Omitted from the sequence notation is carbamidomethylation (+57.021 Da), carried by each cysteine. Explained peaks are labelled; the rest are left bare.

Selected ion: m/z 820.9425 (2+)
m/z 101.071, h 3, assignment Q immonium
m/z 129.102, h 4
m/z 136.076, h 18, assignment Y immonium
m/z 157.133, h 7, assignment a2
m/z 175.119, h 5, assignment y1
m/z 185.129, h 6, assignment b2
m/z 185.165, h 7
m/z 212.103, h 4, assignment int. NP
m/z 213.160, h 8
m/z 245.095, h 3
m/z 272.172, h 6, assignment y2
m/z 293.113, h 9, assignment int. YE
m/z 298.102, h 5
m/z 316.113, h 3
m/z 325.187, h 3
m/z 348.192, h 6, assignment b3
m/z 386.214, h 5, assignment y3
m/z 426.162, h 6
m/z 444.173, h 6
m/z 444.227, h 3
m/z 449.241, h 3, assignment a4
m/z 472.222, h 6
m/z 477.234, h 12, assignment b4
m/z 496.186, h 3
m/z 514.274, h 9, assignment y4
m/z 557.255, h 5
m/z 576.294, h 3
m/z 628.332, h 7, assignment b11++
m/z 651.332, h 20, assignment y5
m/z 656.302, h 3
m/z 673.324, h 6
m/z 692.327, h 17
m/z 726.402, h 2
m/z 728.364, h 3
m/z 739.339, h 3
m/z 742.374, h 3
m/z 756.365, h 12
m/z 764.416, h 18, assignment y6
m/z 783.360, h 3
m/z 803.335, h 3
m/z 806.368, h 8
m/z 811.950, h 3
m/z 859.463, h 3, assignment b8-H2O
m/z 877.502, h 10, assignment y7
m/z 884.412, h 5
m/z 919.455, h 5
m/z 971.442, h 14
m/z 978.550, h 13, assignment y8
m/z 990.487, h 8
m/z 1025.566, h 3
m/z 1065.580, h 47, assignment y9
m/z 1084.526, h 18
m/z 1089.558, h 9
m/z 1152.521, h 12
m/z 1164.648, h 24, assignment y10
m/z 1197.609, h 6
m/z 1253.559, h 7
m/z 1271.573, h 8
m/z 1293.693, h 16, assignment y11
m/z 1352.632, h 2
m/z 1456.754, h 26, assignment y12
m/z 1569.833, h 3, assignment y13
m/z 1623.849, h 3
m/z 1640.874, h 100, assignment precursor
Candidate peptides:
  ALYEVSTLLHQNPR - almost certain
Mods: none
Elemental formula: C73H117N21O22
Calculated monoisotopic mass: 1639.8682 Da
Mass error: +1.4 ppm
Bonds covered: 13 of 13
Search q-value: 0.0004
Residues the ladder does not order: none

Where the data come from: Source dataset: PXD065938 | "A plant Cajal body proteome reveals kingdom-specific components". Sample source (organism): Nicotiana benthamiana. Conditions of this sample: material: leaf nuclear fractions and isolated Cajal bodies; extract: fluorescence-activated sorted nuclei and particles, crosslink reversed; method: label-free, Orbitrap Exploris 480, top20 HCD; pooled peak list. The digest was prepared with trypsin. The software merged each recognised isotope cluster into one peak at charge 1.